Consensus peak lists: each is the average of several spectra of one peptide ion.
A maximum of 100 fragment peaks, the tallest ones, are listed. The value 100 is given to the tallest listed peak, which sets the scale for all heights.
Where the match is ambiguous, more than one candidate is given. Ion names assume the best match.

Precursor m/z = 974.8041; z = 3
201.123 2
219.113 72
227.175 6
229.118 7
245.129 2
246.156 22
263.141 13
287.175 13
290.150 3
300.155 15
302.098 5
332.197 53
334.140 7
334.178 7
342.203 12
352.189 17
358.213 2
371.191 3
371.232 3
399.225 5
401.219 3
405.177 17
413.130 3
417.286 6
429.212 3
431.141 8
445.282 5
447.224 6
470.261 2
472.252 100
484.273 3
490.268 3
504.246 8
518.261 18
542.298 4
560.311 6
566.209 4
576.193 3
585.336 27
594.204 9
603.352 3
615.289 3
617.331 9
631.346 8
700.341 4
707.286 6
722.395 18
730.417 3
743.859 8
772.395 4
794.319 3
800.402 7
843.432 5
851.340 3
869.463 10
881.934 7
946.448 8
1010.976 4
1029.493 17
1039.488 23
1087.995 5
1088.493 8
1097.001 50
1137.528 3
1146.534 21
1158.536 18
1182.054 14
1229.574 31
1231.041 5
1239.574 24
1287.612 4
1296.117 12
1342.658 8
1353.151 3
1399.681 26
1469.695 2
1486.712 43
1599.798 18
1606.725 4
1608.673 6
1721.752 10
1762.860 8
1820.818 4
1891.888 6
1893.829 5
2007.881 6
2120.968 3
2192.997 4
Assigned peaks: 246.156 is y2 | 472.252 is y4 | 585.336 is y5 | 722.395 is y6 | 869.463 is y7 | 1029.493 is y8 | 1158.536 is y9 | 1229.574 is y10 | 615.289 is y10(2+) | 1342.658 is y11 | 1399.681 is y12 | 700.341 is y12(2+) | 1486.712 is y13 | 743.859 is y13(2+) | 1599.798 is y14 | 800.402 is y14(2+) | 1762.860 is y15 | 881.934 is y15(2+) | 1891.888 is y16 | 946.448 is y16(2+) | 1010.976 is y17(2+) | 1039.488 is y18(2+) | 2192.997 is y19 | 1097.001 is y19(2+) | 1146.534 is y20(2+) | 1182.054 is y21(2+) | 1239.574 is y22(2+) | 1296.117 is y23(2+) | 219.113 is b2 | 332.197 is b3 | 445.282 is b4 | 560.311 is b5 | 631.346 is b6 | 730.417 is b7 | 1469.695 is y13-NH3 | 1087.995 is y19-H2O(2+) | 1088.493 is y19-NH3(2+) | 1137.528 is y20-H2O(2+) | 542.298 is b5-H2O | 417.286 is a4 | 603.352 is a6 | 201.123 is LS internal | 227.175 is II internal | 229.118 is ID internal | 300.155 is IDA internal | 302.098 is N(+0.98)GE internal | 342.203 is IID internal | 371.191 is GLAE internal | 371.232 is LSGL internal | 399.225 is IDAV internal | 431.141 is N(+0.98)GEE internal
Best match: FAIIDAVN(+0.98)GEEYLSGLAEC(+57.02)FHLPEAR
Confidence: almost certain
Mods: deamidation on N8 and carbamidomethylation on C19 | Theoretical neutral mass: 2921.3906 Da | Taxon: Escherichia coli | Order not shown by the fragments: F1-A2, P23-E24, A25-R26

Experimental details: Material from Escherichia coli was analysed. The data were collected using HCD fragmentation.